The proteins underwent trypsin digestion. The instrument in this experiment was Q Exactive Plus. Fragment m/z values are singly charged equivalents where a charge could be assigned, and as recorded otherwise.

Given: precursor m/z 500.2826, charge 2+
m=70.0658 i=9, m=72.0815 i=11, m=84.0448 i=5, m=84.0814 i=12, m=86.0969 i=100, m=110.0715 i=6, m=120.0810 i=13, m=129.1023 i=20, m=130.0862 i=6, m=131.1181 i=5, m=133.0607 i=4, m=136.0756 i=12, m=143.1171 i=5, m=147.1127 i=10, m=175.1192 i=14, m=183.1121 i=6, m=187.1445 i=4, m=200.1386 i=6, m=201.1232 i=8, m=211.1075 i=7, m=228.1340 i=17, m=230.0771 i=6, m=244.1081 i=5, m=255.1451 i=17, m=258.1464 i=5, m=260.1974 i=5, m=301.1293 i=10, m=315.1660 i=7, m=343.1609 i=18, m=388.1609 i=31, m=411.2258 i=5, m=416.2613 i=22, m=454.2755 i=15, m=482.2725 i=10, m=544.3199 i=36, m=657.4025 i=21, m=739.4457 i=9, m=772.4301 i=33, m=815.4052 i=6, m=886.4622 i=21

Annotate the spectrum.
* 175.1192 = y1 +R
* 416.2613 = y4 +GAL
* 544.3199 = y5 +Q
* 657.4025 = y6 +L
* 772.4301 = y7 +D
* 228.1340 = b2 +LN
* 343.1609 = b3 +D
* 211.1075 = b2-NH3
* 200.1386 = a2
* 315.1660 = a3
* 230.0771 = internal ND
* 84.0448 = immonium Q-NH3
* 86.0969 = immonium L/I

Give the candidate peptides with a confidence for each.
1) LNDLQGALR (confident)

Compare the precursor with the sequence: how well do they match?
The calculated m/z comes out at 500.2827, for an error of -0.2 ppm.

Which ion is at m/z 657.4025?
The signal at m/z 657.4025 corresponds to y6, namely the last 6 residues (LQGALR), charge 1+.

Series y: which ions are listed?
y1, y4, y5, y6 and y7.

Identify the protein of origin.
DNA-directed RNA polymerase subunit beta (rpoB, A5FIJ3), residues 1005 to 1013.